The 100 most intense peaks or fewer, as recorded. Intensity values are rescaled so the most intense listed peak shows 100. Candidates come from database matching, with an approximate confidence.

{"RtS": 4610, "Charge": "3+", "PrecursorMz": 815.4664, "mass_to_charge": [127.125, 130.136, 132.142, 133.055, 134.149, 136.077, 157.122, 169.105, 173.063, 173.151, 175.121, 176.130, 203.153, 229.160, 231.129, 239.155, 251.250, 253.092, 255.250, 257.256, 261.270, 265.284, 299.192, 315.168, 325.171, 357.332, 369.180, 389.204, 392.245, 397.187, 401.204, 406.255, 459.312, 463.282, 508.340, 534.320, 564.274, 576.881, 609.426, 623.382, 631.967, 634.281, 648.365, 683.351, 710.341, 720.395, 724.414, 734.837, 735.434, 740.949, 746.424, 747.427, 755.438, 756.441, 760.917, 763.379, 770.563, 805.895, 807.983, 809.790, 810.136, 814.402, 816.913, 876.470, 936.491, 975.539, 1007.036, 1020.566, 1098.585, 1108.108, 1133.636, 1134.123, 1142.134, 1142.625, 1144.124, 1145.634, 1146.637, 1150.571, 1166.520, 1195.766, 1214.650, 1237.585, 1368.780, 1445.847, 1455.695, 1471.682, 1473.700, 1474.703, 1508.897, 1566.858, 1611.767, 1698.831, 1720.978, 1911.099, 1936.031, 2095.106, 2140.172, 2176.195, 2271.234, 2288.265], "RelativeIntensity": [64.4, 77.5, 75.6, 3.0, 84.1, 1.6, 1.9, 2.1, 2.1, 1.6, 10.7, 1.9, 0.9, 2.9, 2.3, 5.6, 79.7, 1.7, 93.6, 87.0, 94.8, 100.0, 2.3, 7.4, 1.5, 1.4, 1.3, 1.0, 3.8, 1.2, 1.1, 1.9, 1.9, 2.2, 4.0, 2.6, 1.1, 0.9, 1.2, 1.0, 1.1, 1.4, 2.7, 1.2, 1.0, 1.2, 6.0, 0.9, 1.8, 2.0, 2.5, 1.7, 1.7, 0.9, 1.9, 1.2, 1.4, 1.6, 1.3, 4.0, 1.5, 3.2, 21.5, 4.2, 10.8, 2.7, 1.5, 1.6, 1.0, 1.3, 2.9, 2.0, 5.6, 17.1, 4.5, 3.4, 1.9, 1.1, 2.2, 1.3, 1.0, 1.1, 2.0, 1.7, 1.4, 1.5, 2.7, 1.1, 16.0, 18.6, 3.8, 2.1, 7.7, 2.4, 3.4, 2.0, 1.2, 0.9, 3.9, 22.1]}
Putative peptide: [TMTpro]-TQNVEVTK[TMTpro]PDTDGK[TMTpro] 90%
PTMs: a TMTpro tag on the N-terminus, a TMTpro tag on K8 and a TMTpro tag on K14 | Elemental formula: C87[13C]21H181N21[15N]6O35 | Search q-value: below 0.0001 | Order taken from the database: V4-E5, P9-D10, T11-D12, G13-K14
Ion assignments: 127.13 is reporter ion; 130.14 is reporter ion; 132.14 is reporter ion; 134.15 is reporter ion; 406.26 is b1; 508.34 is y2; 534.32 is b2; 648.37 is b3; 724.41 is y4; 735.43 is y8++; 746.42 is b8-NH3++; 809.79 is p-NH3+++; 876.47 is b5; 936.49 is y6; 975.54 is b6; 1368.78 is y7; 1508.90 is b8; 1720.98 is b10; 1911.10 is y12

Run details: The sample under study is from Cricetulus griseus. The sample: run type: fraction series; strain: CHO-K1 GS; material: cells; extract: tryptic peptides, high pH reversed-phase fraction; fraction: fraction 3. Digested with trypsin. Measurements were performed with timsTOF Pro as the instrument.